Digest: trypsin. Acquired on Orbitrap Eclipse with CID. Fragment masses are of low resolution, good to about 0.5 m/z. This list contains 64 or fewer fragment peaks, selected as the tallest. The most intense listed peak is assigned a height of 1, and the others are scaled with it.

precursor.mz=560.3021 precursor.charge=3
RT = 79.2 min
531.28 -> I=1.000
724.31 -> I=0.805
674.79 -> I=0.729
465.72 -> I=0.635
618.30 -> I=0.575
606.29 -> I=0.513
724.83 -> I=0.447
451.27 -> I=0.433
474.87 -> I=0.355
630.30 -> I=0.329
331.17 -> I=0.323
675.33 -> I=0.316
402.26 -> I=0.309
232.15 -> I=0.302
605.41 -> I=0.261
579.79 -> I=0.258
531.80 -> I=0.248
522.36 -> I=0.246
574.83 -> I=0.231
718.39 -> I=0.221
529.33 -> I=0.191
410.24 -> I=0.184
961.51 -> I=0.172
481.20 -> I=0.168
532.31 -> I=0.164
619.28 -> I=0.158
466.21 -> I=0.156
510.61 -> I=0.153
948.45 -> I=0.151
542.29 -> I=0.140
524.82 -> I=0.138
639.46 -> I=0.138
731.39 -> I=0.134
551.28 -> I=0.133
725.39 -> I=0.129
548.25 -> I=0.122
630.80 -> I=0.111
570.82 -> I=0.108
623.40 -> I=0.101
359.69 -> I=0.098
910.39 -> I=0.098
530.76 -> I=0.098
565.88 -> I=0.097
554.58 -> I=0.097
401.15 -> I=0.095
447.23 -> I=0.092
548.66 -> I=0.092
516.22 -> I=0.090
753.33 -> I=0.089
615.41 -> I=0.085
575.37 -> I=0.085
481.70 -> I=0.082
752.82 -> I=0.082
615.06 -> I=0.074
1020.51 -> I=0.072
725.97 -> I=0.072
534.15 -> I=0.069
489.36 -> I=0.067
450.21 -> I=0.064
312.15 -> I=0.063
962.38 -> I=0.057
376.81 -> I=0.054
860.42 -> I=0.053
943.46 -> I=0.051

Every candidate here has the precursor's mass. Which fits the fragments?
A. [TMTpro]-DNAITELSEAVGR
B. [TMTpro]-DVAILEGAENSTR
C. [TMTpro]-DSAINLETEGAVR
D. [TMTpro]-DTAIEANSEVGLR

It is A, [TMTpro]-DNAITELSEAVGR.

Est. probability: 99%
Identified fragments: 232.15 y2 +GR, 331.17 y3 +V, 402.26 y4 +A, 531.28 y5 +E, 618.30 y6 +S, 731.39 y7 +L, 860.42 y8 +E, 961.51 y9 +T, 481.20 y9 2+, 630.30 y12 2+ +NAI, 534.15 b2 +[TMTpro]-DN, 605.41 b3 +A, 718.39 b4 +I, 948.45 b6 +TE, 474.87 b6 2+, 574.83 b8 2+ +LS, 639.46 b9 2+ +E, 674.79 b10 2+ +A, 724.31 b11 2+ +V, 752.82 b12 2+ +G, 943.46 y9-H2O, 516.22 b2-H2O, 465.72 b6-H2O 2+, 522.36 b7-H2O 2+, 565.88 b8-H2O 2+, 554.58 prec-H2O 3+, 619.28 y6 isotope, 962.38 y9 isotope